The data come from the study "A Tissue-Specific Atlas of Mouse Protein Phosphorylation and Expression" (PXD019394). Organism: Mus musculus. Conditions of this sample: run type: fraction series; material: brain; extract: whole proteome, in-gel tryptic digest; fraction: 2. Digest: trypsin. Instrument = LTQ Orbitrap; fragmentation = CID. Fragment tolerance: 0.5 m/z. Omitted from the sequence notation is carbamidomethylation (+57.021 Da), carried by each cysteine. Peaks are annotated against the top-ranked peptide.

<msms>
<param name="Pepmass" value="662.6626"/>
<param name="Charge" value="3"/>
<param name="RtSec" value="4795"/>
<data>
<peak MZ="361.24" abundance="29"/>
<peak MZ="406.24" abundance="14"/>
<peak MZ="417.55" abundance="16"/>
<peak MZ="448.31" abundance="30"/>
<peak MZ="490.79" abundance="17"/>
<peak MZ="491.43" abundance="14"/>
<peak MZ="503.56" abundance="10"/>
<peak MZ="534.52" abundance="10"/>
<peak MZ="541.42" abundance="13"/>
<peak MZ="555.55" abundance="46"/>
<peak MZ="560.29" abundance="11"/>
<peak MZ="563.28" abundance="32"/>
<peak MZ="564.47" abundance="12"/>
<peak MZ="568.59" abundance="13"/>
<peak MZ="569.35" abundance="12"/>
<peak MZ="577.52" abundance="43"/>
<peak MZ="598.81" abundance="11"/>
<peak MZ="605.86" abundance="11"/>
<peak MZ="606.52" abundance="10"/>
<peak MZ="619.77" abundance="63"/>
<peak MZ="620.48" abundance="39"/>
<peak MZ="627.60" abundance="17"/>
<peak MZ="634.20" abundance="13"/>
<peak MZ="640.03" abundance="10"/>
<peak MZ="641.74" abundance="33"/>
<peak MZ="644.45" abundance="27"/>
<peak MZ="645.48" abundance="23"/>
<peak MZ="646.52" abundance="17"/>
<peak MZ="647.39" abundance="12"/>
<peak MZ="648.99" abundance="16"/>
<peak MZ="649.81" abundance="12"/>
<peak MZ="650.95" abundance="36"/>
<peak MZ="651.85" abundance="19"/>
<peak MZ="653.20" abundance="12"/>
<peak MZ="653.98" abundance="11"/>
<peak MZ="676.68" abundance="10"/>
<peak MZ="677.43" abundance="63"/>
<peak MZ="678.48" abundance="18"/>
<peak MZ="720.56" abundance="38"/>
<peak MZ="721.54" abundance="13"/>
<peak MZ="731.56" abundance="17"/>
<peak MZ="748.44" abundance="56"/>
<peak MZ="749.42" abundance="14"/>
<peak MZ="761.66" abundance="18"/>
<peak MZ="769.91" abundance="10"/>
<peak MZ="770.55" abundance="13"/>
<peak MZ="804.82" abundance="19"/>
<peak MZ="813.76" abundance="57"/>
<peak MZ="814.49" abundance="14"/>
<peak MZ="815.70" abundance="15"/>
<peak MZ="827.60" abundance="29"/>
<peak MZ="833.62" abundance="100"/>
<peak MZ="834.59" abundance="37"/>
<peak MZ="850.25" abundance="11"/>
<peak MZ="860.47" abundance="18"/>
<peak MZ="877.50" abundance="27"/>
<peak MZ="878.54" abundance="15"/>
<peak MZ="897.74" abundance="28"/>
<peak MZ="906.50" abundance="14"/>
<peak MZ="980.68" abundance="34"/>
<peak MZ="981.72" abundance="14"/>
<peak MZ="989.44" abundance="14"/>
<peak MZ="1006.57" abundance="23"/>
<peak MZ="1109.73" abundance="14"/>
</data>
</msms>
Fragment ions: y_2 361.24, y_3 448.31, y_4 563.28, y_5 677.43, y_6 748.44, y_7 877.50, y_8 1006.57, y_9²⁺ 577.52, y_10²⁺ 634.20, b_5 534.52, b_7 720.56, b_8 833.62, b_8²⁺ 417.55, b_9 980.68, b_10 1109.73, b_10²⁺ 555.55, b_11²⁺ 619.77, b_14²⁺ 769.91, b_15²⁺ 813.76, b_16²⁺ 906.50, y_7-NH3 860.47, b_16-H2O²⁺ 897.74, y_4 iso1 564.47, y_5 iso1 678.48, b_7 iso1 721.54, y_6 iso1 749.42, b_8 iso1 834.59, y_7 iso1 878.54, b_9 iso1 981.72
Rank 1: HGILLDALFEEANDSWR
Confidence: 0.99
Theoretical neutral mass: 1984.9643 Da; Intensity explained: 60%; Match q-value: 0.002; From protein: Fatty acid synthase (Fasn, P19096); Position in protein: 1785-1801; Neutral mass: 1984.966 Da